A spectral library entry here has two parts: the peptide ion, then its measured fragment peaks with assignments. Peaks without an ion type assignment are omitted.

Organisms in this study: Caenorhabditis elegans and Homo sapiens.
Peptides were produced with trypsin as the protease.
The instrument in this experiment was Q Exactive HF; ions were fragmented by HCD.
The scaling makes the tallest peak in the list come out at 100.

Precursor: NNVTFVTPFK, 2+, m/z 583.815
mz 84.081, intensity 18, id imm K-NH3
mz 87.056, intensity 19, id a1
mz 120.081, intensity 45, id imm F
mz 129.102, intensity 47, id y1-H2O
mz 130.086, intensity 20, id y1-NH3
mz 147.113, intensity 45, id y1
mz 201.099, intensity 15, id a2
mz 201.124, intensity 33, id int. VT
mz 212.067, intensity 37, id b2-NH3
mz 229.094, intensity 87, id b2
mz 245.128, intensity 18, id int. PF
mz 249.123, intensity 14, id int. TF
mz 294.181, intensity 28, id y2
mz 328.160, intensity 20, id b3
mz 391.235, intensity 100, id y3
mz 492.283, intensity 28, id y4
mz 738.417, intensity 17, id y6
mz 839.464, intensity 33, id y7
Confidence in the match: high